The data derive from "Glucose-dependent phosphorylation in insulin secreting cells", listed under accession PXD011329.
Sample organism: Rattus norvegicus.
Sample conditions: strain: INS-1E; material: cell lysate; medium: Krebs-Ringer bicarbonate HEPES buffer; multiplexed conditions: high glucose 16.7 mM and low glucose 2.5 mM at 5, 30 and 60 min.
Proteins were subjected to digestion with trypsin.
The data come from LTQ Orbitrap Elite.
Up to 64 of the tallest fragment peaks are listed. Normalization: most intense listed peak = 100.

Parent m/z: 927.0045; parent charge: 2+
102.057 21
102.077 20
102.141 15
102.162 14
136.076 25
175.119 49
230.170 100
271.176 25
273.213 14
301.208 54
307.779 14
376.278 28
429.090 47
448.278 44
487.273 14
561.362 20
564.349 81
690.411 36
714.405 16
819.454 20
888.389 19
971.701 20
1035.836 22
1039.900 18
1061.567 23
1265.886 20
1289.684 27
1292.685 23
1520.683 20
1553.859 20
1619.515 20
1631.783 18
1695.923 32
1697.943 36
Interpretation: [TMT6plex]-AFLEENQLDYIIR - 99%
Chemical formula: C82[13C]4H134N19[15N]O25
Error: +0.6 ppm
Explained intensity: 53%
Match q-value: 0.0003
Observed mass: 1851.994 Da
Stretches of unproven order: N6-Q7, L8-D9, Y10-I12
Peak annotations: y1 (175.12), y4 (564.35), b1 (301.21), b2 (448.28), b3 (561.36), b4 (690.41), b5 (819.45), b7 (1061.57), y2-NH3 (271.18), a1 (273.21), E immonium (102.06), Y immonium (136.08), cleaved tag (230.17)